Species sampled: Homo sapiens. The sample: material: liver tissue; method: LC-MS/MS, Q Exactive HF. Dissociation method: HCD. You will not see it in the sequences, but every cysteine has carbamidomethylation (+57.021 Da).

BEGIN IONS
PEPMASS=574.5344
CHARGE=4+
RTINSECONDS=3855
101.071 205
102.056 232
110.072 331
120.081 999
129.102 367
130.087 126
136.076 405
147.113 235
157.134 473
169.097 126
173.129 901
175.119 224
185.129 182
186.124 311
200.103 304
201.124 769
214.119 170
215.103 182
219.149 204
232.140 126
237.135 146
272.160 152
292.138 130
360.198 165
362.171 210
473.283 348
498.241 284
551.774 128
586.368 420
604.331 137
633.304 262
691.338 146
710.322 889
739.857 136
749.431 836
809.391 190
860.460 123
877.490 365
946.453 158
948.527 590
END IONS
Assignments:
120.08 immonium F
710.32 y_6
136.08 immonium Y
110.07 immonium H
498.24 y_4
633.30 y_11(2+)
102.06 immonium E
175.12 y_1
362.17 b_3
101.07 immonium Q
809.39 y_7
215.10 b_2
946.45 y_8
739.86 y_13(2+)
551.77 y_10(2+)
232.14 y_2
Assignment: VDFVQEVNVYGVHVPDHEGR
Confidence: secure
Modifications: none
Formula: C102H151N29O32
Theoretical neutral mass: 2294.1080 Da
Error: +0.2 ppm
Source protein: Long-chain fatty acid transport protein 2 (SLC27A2, O14975)
Location: 504-523